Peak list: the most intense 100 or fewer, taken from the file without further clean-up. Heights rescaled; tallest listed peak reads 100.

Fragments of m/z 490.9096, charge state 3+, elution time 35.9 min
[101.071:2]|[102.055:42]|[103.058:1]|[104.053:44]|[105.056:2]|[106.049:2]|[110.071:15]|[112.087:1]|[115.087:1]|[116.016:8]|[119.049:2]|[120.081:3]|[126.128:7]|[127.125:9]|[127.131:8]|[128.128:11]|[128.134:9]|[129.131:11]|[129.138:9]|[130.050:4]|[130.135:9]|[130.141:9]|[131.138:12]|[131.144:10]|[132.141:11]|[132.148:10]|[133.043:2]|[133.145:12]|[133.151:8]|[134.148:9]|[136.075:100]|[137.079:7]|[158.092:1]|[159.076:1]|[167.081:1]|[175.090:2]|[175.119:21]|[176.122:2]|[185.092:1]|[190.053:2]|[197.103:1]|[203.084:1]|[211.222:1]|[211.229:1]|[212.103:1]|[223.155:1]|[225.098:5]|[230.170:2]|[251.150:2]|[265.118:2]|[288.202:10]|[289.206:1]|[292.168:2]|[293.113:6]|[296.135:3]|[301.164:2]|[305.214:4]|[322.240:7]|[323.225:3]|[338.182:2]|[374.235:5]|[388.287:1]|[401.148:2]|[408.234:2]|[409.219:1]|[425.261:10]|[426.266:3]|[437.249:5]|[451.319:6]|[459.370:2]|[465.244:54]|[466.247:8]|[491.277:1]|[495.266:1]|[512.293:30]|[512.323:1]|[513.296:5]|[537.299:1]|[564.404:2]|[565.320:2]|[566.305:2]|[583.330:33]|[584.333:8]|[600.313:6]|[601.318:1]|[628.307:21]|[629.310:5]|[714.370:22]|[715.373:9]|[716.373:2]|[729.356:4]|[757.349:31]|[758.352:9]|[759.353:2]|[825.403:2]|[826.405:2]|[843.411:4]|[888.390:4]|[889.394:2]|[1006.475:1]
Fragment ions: y1 (175.119), y2 (288.202), y3 (425.261), y4 (512.293), y5 (583.330), y5(2+) (292.168), y6 (714.370), y7 (843.411), y8 (1006.475), b1 (465.244), b2 (628.307), b3 (757.349), b4 (888.390), y1-17 (158.092), y3-17 (408.234), y4-17 (495.266), y5-18 (565.320), y5-17 (566.305), y7-18 (825.403), a1 (437.249), a2 (600.313), a3 (729.356), internal-AS (159.076), internal-MA-28 (175.090), internal-SH-28 (197.103), internal-MA (203.084), internal-HL-28 (223.155), internal-SH (225.098), internal-HL (251.150), internal-YE-28 (265.118), internal-YE (293.113), internal-ASH (296.135), internal-SHL (338.182), internal-ASHL (409.219), immonium E (102.055), immonium M (104.053), immonium H (110.071), immonium R-17 (112.087), immonium C(cam) (133.043), immonium Y (136.075), tag ion (305.214), reporter ion (126.128), reporter ion (127.125), reporter ion (127.131), reporter ion (128.128), reporter ion (128.134), reporter ion (129.131), reporter ion (129.138), reporter ion (130.135), reporter ion (130.141), reporter ion (131.138), reporter ion (131.144), reporter ion (132.141), reporter ion (132.148), reporter ion (133.145), reporter ion (133.151), reporter ion (134.148), immonium E isotope (103.058), immonium M isotope (105.056), immonium Y isotope (137.079), y1 isotope (176.122), y2 isotope (289.206), y3 isotope (426.266), b1 isotope (466.247), y4 isotope (513.296), y5 isotope (584.333), a2 isotope (601.318), b2 isotope (629.310), y6 isotope (715.373), y6 2nd isotope (716.373), b3 isotope (758.352), b3 2nd isotope (759.353), y7-18 isotope (826.405), b4 isotope (889.394)
First choice: (tmtpro)-C(cam)YEMASHLR
Conf.: 0.99
Mods: a TMTpro tag on the N-terminus and carbamidomethylation on C1
Precursor mass error: -0.7 ppm
Source protein: Profilin-1 (PFN1, P07737)
Residues: 128-136
Neutral mass: 1469.707 Da

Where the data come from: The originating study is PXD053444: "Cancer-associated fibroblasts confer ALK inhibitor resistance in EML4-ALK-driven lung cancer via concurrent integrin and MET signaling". This one is from Homo sapiens. Conditions of this sample: run type: fraction series; extract: whole proteome (no phospho-enrichment); tmt channels: vehicle (DMSO) or ALK inhibitor (AL1), monoculture or coculture with fibroblasts, 4 replicates each; fraction: 11. The peptides come from proteins digested with trypsin. Instrument: Q Exactive (fragmentation by HCD).